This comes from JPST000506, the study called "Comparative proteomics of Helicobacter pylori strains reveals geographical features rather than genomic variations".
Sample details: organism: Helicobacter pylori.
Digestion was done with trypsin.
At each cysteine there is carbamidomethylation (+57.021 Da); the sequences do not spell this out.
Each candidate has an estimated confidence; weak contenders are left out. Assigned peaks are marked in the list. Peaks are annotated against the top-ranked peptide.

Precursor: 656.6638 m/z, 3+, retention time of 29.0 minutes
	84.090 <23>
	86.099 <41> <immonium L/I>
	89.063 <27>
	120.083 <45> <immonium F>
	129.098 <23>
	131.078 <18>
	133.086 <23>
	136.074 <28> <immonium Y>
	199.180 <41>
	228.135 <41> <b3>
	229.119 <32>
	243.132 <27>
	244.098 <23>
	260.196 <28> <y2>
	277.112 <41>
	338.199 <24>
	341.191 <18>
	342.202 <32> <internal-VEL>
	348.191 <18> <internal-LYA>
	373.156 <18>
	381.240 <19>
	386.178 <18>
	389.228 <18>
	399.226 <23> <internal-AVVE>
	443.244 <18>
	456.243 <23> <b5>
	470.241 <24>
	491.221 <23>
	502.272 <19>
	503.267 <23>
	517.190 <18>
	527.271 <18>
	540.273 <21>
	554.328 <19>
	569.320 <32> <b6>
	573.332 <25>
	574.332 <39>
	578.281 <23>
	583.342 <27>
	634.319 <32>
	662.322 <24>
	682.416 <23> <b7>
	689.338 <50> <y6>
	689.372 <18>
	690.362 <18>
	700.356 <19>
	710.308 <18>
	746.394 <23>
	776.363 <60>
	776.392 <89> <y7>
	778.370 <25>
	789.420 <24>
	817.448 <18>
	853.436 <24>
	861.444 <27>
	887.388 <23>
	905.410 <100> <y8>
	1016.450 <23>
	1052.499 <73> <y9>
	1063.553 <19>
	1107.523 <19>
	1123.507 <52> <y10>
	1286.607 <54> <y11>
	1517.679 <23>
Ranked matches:
1. GAVVELLYAFESGNEEIK (99%)
Theoretical neutral mass: 1966.9888 Da
Error: -9.7 ppm
Explained intensity: 40%
Bonds covered: 10 of 17
Organism: Helicobacter pylori
Stretches of unproven order: G1-V3, V4-E5, G13-E16, I17-K18